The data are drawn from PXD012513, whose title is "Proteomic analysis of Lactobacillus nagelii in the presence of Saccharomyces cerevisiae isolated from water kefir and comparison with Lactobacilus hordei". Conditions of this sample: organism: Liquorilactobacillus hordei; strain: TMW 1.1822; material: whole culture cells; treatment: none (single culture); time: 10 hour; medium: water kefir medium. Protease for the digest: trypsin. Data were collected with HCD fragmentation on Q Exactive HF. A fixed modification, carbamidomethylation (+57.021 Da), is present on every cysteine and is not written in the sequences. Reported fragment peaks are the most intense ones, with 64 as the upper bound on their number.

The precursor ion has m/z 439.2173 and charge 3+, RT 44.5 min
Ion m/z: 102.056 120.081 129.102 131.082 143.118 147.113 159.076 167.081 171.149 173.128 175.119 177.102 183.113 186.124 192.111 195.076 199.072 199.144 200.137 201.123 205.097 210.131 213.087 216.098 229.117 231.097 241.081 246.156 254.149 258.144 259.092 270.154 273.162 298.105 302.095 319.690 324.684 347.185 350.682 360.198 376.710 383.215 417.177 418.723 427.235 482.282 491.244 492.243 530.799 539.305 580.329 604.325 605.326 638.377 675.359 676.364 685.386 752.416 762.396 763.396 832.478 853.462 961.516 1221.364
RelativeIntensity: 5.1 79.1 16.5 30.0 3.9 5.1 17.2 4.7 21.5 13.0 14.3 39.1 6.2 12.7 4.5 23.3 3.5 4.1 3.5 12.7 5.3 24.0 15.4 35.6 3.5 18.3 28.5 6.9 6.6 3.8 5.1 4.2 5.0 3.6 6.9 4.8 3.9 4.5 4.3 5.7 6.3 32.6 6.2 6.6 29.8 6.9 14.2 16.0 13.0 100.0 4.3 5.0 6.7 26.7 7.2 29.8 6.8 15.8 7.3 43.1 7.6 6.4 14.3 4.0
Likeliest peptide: EEGFTNVGVHAR [firm]
PTMs: none
Elemental formula: C56H86N18O19
Calculated mass: 1314.6317 Da
Precursor mass error: -1.2 ppm
Explained intensity: 52%
Cleavages seen: 9 of 11
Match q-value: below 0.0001
Source protein: Universal stress protein (BSQ49_03415, A0A3S6QN21)
Location: 83-94
Species: Liquorilactobacillus hordei
Measured neutral mass: 1314.630 Da
Stretches of unproven order: G3-F4
Peaks accounted for:
  102.06 a1
  120.08 imm. F
  175.12 y1
  177.10 int. GF-28
  192.11 y3^2+
  205.10 int. GF
  216.10 int. TN
  231.10 a2
  241.08 b2-18
  246.16 y2
  259.09 b2
  270.15 y5^2+
  298.11 b3-18
  319.69 y6^2+
  376.71 y7^2+
  383.22 y3
  418.72 y8-17^2+
  427.24 y8^2+
  482.28 y4
  539.31 y5
  638.38 y6
  752.42 y7
  853.46 y8
Another precursor seems to contribute: ISALMGQR/2 at m/z 438.24, with b2 201.12, y3 360.20, y5 604.33, y6 675.36, y7 762.40